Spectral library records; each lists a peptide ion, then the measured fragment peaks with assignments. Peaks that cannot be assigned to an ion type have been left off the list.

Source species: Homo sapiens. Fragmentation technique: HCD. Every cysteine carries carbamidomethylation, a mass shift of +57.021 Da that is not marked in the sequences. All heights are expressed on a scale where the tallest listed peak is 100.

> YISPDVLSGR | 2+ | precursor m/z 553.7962
{136.076, 64} [Imm-Y]
{157.097, 5} [internal SP-CO]
{158.092, 3} [y_1-NH3]
{173.129, 9} [internal IS-CO]
{175.119, 9} [y_1]
{185.092, 5} [internal SP]
{201.124, 8} [internal IS]
{213.087, 10} [internal PD]
{232.140, 3} [y_2]
{249.160, 100} [a_2]
{277.155, 21} [b_2]
{282.109, 5} [internal SPD-H2O]
{300.119, 10} [internal SPD]
{302.146, 3} [y_3-NH3]
{312.155, 6} [internal PDV]
{319.172, 13} [y_3]
{364.188, 5} [b_3]
{372.206, 14} [y_7++]
{399.189, 4} [internal SPDV]
{415.722, 3} [y_8++]
{432.257, 24} [y_4]
{531.326, 50} [y_5]
{629.328, 4} [y_6-NH3]
{646.352, 24} [y_6]
{743.405, 34} [y_7]
{812.423, 2} [y_8-H2O]
{830.437, 54} [y_8]
ID confidence: 99%

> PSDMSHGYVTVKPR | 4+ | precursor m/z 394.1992
{110.072, 28} [Imm-H]
{136.076, 12} [Imm-Y]
{157.097, 16} [a_2]
{175.119, 34} [y_1]
{203.066, 14} [internal SD]
{272.172, 100} [y_2]
{300.119, 16} [b_3]
{300.695, 12} [y_5++]
{352.869, 13} [y_9+++]
{356.640, 17} [b_7++]
{400.267, 59} [y_3]
{438.172, 24} [b_8++]
{460.270, 26} [y_8++]
{463.904, 15} [y_12+++]
{492.915, 52} [y_13+++]
{499.335, 40} [y_4]
{528.802, 37} [y_9++]
{529.225, 17} [b_10-H2O++]
{572.318, 22} [y_10++]
{600.384, 64} [y_5]
{637.835, 22} [y_11++]
{699.452, 17} [y_6]
{919.539, 19} [y_8]
ID confidence: 99%

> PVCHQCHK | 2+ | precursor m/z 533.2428
{110.073, 36} [Imm-H]
{129.103, 33} [y_1-H2O]
{130.087, 22} [y_1-NH3]
{133.044, 16} [Imm-C(cam)]
{147.113, 27} [y_1]
{169.135, 100} [a_2]
{197.129, 37} [b_2]
{284.171, 18} [y_2]
{298.098, 9} [internal CH]
{357.160, 26} [b_3]
{426.669, 7} [y_6-NH3++]
{435.183, 44} [y_6++]
{444.201, 16} [y_3]
{484.715, 41} [y_7++]
{494.218, 8} [b_4]
{524.237, 32} [parent-H2O++]
{555.236, 6} [y_4-NH3]
{572.259, 16} [y_4]
{622.280, 7} [b_5]
{709.329, 32} [y_5]
{782.306, 6} [b_6]
{852.332, 7} [y_6-NH3]
{869.355, 59} [y_6]
{919.362, 7} [b_7]
{968.406, 23} [y_7]
ID confidence: 99%